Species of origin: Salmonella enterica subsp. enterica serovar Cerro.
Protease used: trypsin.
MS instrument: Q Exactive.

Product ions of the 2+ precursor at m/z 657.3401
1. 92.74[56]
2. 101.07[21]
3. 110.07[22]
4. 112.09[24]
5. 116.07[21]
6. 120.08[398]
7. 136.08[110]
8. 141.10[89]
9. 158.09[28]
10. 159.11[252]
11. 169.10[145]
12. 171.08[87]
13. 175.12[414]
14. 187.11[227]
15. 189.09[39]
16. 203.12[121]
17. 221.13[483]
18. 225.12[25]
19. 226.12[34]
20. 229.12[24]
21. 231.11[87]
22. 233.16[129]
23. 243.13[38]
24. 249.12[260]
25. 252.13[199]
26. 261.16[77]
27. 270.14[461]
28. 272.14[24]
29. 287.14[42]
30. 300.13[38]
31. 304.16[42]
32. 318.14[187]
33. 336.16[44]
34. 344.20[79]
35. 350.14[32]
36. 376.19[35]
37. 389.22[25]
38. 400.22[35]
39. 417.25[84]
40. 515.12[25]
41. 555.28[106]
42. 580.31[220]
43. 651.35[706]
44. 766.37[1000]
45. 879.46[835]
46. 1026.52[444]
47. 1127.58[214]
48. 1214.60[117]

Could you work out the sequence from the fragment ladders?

The precursor ion at m/z 657.3401 carries charge 2+, so its neutral mass is 1312.666 Da.

Start at 19.018 (water plus a proton) and follow the y series from the C-terminus:
y1 175.12: +156.10 = R
y2 304.16: +129.04 = E
y3 417.25: +113.09 = L/I
y4 580.31: +163.06 = Y
y5 651.35: +71.04 = A
y6 766.37: +115.02 = D
y7 879.46: +113.09 = L/I
y8 1026.52: +147.06 = F
y9 1127.58: +101.06 = T
y10 1214.60: +87.02 = S
How far from the last y ion to MH+? 99.07 = V

The matching sequence is VSTFLDAYIER, which has a calculated mass of 1312.666 Da. Telling L from I takes more than these masses.

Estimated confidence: almost certain, 99%
Labelled peaks:
766.37 → y6
879.46 → y7
651.35 → y5
221.13 → internal-TF-CO
270.14 → b3-H2O
1026.52 → y8
175.12 → y1
120.08 → immonium F
249.12 → internal-TF
159.11 → a2
187.11 → b2
580.31 → y4
1127.58 → y9
318.14 → internal-STF-H2O
169.10 → b2-H2O
233.16 → internal-FL-CO
1214.60 → y10
136.08 → immonium Y
555.28 → y9-H2O 2+
231.11 → internal-TF-H2O
171.08 → internal-ST-H2O
417.25 → y3
261.16 → internal-FL
336.16 → internal-STF
304.16 → y2
287.14 → y2-NH3
189.09 → internal-ST
243.13 → internal-IE
376.19 → internal-FLD
400.22 → y3-NH3
350.14 → internal-DAY
158.09 → y1-NH3
225.12 → internal-IE-H2O
112.09 → immonium R-NH3
229.12 → internal-LD